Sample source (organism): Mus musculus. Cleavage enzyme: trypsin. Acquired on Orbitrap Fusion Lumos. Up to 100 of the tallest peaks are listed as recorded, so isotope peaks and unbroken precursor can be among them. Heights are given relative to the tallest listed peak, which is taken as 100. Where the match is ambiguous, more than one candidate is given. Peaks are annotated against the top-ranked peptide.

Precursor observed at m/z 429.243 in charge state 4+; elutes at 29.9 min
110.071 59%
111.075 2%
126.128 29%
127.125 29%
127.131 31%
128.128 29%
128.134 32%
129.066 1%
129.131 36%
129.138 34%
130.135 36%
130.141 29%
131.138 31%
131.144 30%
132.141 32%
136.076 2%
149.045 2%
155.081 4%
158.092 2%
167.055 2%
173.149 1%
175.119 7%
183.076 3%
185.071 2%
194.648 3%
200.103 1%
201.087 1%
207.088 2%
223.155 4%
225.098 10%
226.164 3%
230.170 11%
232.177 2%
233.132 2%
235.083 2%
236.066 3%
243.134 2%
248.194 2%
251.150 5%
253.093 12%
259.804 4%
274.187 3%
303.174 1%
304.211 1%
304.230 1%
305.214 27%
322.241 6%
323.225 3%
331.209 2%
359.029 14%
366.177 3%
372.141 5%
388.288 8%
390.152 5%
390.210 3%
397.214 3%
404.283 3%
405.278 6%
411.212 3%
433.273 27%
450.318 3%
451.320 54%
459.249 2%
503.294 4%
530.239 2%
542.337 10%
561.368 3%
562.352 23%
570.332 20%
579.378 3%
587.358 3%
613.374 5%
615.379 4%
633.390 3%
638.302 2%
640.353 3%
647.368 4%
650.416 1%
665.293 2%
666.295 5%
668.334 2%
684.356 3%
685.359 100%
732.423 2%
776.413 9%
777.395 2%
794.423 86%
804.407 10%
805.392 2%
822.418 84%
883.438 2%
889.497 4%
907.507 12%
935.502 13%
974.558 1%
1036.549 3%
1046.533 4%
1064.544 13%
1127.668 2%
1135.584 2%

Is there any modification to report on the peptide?
Yes, list a TMTpro tag on the N-terminus and a TMTpro tag on K9.

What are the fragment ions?
- y1 +K[+304.2071], 451.320
- y1 2+, 226.164
- y2 +Q, 579.378
- y3 +A, 650.416
- b1 +[+304.2071]-Q, 433.273
- b2 +H, 570.332
- b3 +D, 685.359
- b4 +H, 822.418
- b5 +L, 935.502
- b6 +E, 1064.544
- b7 +A, 1135.584
- y2-H2O, 561.368
- y2-NH3, 562.352
- y3-NH3, 633.390
- b3-NH3, 668.334
- b4-H2O, 804.407
- b4-NH3, 805.392
- b5-H2O 2+, 459.249
- b6-H2O, 1046.533
- a1, 405.278
- a2, 542.337
- a4, 794.423
- a5, 907.507
- a6, 1036.549
- internal EA-H2O, 183.076
- internal AQ, 200.103
- internal EA, 201.087
- internal HL-CO, 223.155
- internal HD-CO, 225.098
- internal LE, 243.134
- internal HL, 251.150
- internal HD, 253.093
- internal DHL, 366.177
- internal HDH, 390.152
- H immonium, 110.071
- whole tag, 305.214
- reporter ion, 126.128
- reporter ion, 127.125
- reporter ion, 127.131
- reporter ion, 128.128
- reporter ion, 128.134
- reporter ion, 129.131
- reporter ion, 129.138
- reporter ion, 130.135
- reporter ion, 130.141
- reporter ion, 131.138
- reporter ion, 131.144
- reporter ion, 132.141
- H immonium iso1, 111.075

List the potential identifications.
[+304.2071]-QHDHLEAQK[+304.2071] [0.99]

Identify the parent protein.
Nucleobindin-2 (Nucb2, P81117), residues 378 to 386.

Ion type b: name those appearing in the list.
b1, b2, b3, b4, b5, b6 and b7.